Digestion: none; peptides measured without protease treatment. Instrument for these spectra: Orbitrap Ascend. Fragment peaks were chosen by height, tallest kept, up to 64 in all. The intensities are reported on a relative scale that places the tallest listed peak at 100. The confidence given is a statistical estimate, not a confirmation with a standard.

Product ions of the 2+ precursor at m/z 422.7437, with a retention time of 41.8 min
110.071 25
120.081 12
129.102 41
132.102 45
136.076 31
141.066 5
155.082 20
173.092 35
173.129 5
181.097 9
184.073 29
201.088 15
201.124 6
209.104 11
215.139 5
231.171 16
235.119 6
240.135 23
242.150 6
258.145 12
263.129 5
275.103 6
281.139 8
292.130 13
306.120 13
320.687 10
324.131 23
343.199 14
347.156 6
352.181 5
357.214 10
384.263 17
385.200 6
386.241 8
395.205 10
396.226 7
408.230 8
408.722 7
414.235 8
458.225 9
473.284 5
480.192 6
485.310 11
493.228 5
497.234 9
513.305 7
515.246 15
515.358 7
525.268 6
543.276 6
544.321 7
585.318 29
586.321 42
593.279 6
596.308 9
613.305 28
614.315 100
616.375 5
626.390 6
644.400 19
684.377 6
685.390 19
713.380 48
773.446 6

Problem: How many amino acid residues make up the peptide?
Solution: The peptide has 8 residues.

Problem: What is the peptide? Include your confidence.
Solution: AEEKGVVL
P(correct): 0.99

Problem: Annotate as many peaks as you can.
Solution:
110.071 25 ?
120.081 12 ?
129.102 41 ?
132.102 45 y1
136.076 31 ?
141.066 5 ?
155.082 20 ?
173.092 35 a2
173.129 5 ?
181.097 9 ?
184.073 29 ?
201.088 15 b2
201.124 6 ?
209.104 11 ?
215.139 5 ?
231.171 16 y2
235.119 6 ?
240.135 23 ?
242.150 6 ?
258.145 12 ?
263.129 5 ?
275.103 6 ?
281.139 8 ?
292.130 13 ?
306.120 13 ?
320.687 10 ?
324.131 23 ?
343.199 14 ?
347.156 6 ?
352.181 5 ?
357.214 10 ?
384.263 17 int. KGVV
385.200 6 ?
386.241 8 ?
395.205 10 ?
396.226 7 ?
408.230 8 ?
408.722 7 ?
414.235 8 p-NH3 2+
458.225 9 b4
473.284 5 ?
480.192 6 ?
485.310 11 ?
493.228 5 ?
497.234 9 b5-H2O
513.305 7 ?
515.246 15 b5
515.358 7 y5
525.268 6 ?
543.276 6 ?
544.321 7 ?
585.318 29 ?
586.321 42 a6
593.279 6 ?
596.308 9 b6-H2O
613.305 28 ?
614.315 100 b6
616.375 5 ?
626.390 6 y6-H2O
644.400 19 y6
684.377 6 ?
685.390 19 a7
713.380 48 b7
773.446 6 y7

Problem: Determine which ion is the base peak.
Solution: The signal at m/z 614.315 is annotated b6: the first 6 residues (AEEKGV), charge 1+.